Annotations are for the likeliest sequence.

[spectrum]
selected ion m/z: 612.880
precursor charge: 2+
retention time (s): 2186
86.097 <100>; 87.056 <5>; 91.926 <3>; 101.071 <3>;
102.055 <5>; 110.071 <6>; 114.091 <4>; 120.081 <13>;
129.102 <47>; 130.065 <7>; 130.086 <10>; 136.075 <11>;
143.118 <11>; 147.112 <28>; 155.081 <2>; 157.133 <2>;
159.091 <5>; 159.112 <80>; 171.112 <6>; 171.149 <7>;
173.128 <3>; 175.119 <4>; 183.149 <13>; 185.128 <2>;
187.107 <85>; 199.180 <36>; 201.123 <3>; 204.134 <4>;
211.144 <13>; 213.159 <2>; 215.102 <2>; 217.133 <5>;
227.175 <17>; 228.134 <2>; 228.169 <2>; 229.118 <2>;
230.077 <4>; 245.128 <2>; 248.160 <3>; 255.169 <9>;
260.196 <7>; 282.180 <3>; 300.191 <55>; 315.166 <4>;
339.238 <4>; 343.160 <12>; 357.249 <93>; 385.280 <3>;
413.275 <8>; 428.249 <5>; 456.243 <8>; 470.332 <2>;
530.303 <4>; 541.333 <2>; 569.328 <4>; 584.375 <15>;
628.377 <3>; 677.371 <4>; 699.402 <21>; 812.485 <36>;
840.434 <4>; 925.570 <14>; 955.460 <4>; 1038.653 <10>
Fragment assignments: imm. L/I = 86.10, y1-H2O+ = 129.10, y1-NH3+ = 130.09, int(GI-CO) = 143.12, y1+ = 147.11, a2+ = 159.11, int(GI) = 171.11, int(IP-CO) = 183.15, b2+ = 187.11, int(LI-CO) = 199.18, int(ID-CO) = 201.12, int(IP) = 211.14, int(VL) = 213.16, int(LI) = 227.18, int(GGI) = 228.13, int(ID) = 229.12, int(DGG) = 230.08, y2+ = 260.20, b3-H2O+ = 282.18, b3+ = 300.19, y3-H2O+ = 339.24, int(IDGG) = 343.16, y3+ = 357.25, a4+ = 385.28, b4+ = 413.28, y4+ = 470.33, y6+ = 584.38, y7+ = 699.40, y8+ = 812.49, y9+ = 925.57, y10+ = 1038.65
Proposed peptide: SVLIIDGGIPLK
Posterior probability: 0.99
Formula: C57H101N13O16 | Monoisotopic mass: 1223.7489 Da | Explained intensity: 83% | Backbone bonds with an ion: 9 of 11 | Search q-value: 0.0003 | Protein: UDP-N-acetylglucosamine 1-carboxyvinyltransferase (murA, B5Y8H0) | Protein's organism: Coprothermobacter proteolyticus | Residues whose order the peaks leave open: S1-V2

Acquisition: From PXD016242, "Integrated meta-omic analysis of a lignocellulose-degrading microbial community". Conditions of this sample: organism: SEM1b microbial consortium (Ruminiclostridium thermocellum, Coprothermobacter proteolyticus, Methanothermobacter thermautotrophicus and others); material: cells from culture; medium: spruce cellulose medium; time: 13 h. Digest: trypsin. Instrument used: Q Exactive. Fragmentation used: HCD.